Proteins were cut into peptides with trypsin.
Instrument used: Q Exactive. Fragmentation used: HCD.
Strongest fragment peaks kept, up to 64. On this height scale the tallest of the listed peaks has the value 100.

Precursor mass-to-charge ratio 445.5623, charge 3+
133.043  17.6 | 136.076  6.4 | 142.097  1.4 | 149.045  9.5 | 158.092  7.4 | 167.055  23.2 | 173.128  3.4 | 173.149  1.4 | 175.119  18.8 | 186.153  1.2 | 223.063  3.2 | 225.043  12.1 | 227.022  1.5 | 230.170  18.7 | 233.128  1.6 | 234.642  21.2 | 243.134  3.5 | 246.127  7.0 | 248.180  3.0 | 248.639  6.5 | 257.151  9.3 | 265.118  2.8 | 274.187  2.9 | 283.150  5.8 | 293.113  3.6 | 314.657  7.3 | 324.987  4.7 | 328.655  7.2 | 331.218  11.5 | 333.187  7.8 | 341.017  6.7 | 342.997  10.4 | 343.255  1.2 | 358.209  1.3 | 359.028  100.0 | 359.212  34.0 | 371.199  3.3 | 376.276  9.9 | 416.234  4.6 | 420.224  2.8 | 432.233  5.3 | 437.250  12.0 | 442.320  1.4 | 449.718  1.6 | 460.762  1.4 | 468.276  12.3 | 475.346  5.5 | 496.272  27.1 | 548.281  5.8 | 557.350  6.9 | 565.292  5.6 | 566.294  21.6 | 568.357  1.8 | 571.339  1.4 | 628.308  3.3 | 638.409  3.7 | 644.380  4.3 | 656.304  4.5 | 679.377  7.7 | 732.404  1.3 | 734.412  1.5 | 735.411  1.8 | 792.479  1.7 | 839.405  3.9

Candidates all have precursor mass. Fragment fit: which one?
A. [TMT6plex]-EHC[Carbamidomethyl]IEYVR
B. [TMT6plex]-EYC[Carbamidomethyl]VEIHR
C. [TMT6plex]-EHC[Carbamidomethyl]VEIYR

A - [TMT6plex]-EHC[Carbamidomethyl]IEYVR. Matched b and y ions per candidate: 12 for A, 2 for B and 8 for C.

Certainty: 99%
Fragment assignments: b1 (359.21), b2 (496.27), y4 (566.29), y1 (175.12), intact tag (230.17), Imm-C(cam) (133.04), a2 (468.28), y3 (437.25), a1 (331.22), y5 (679.38), y1-NH3 (158.09), b3²⁺ (328.66), b2²⁺ (248.64), Imm-Y (136.08), y4-H2O (548.28), b3 (656.30), y6 (839.41), a3 (628.31), y2 (274.19), y3-NH3 (420.22), b5²⁺ (449.72)